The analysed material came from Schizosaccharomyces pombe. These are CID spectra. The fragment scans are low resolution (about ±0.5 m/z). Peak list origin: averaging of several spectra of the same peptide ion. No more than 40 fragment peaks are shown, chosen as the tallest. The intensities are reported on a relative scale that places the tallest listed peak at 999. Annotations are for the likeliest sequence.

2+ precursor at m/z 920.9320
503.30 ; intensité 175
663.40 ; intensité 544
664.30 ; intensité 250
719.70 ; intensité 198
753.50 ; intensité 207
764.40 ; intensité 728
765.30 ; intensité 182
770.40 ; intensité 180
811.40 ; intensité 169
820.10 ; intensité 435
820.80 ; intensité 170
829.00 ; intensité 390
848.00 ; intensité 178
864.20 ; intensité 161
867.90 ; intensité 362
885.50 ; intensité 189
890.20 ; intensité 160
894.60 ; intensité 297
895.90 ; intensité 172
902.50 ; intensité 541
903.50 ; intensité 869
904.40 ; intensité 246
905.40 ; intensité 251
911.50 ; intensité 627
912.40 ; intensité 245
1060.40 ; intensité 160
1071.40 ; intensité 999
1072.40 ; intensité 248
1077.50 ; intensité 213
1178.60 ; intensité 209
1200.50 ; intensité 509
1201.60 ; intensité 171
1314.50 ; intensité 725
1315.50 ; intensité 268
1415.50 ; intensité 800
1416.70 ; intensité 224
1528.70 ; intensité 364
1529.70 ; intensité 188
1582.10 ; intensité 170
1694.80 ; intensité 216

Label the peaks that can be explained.
503.30 (y4) | 663.40 (y5) | 764.40 (y6) | 911.50 (y7) | 1071.40 (y8) | 1200.50 (y9) | 1314.50 (y10) | 1415.50 (y11) | 1528.70 (y12) | 829.00 (y13^2) | 770.40 (b7) | 1077.50 (b9) | 1178.60 (b10) | 1694.80 (b14) | 1060.40 (b9-17) | 664.30 (y5+i) | 765.30 (y6+i) | 1072.40 (y8+i) | 1201.60 (y9+i) | 1315.50 (y10+i) | 1416.70 (y11+i) | 1529.70 (y12+i)

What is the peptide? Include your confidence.
IAQLTNEC(+57.02)FTC(+57.02)ENLK
How sure: 0.99
Competing matches: nothing close

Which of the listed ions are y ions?
y4, y5, y6, y7, y8, y9, y10, y11, y12 and y13.